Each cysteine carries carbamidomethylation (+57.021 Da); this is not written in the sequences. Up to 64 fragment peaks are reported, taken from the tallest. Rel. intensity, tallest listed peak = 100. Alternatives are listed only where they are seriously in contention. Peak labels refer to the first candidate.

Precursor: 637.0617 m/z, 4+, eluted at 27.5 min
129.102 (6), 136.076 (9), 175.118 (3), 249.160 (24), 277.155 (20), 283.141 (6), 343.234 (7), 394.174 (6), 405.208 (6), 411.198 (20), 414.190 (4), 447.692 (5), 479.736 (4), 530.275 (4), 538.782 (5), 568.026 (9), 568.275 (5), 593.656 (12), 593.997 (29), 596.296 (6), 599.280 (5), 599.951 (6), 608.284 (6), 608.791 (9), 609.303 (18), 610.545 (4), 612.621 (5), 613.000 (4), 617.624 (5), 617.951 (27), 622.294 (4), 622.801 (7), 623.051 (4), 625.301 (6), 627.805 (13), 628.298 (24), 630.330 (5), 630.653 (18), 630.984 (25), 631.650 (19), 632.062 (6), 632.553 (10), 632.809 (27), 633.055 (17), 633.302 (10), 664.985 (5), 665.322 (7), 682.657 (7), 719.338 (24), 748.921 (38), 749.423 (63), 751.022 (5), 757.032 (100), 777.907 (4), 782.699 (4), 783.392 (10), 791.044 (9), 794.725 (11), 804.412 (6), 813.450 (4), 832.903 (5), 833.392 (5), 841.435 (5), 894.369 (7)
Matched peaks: 175.118 [y1], 783.392 [y7], 538.782 [y9++], 405.208 [y10+++], 664.985 [y16+++], 719.338 [y17+++], 757.032 [y18+++], 568.026 [y18++++], 794.725 [y19+++], 596.296 [y19++++], 277.155 [b2], 609.303 [b9++], 682.657 [b16+++], 791.044 [b19+++], 530.275 [y9-NH3++], 249.160 [a2], 632.553 [parent-H2O++++], 632.809 [parent-NH3++++], 136.076 [imm Y], 568.275 [y18++++ 13C], 633.055 [parent-NH3++++ 13C], 633.302 [parent-NH3++++ 13C2], 665.322 [y16+++ 13C]
Peptide: YLLYYRSEEDHHRPADIPDR [high, 98%]
Explained intensity: 44% | Bonds covered: 10 of 19 | Observed mass: 2544.218 Da | Order taken from the database: Y5-E9, H12-R13, P14-D16, I17-D19

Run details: Recorded for this sample: run type: standard. Fragmentation type: HCD. The peptides are synthetic standards.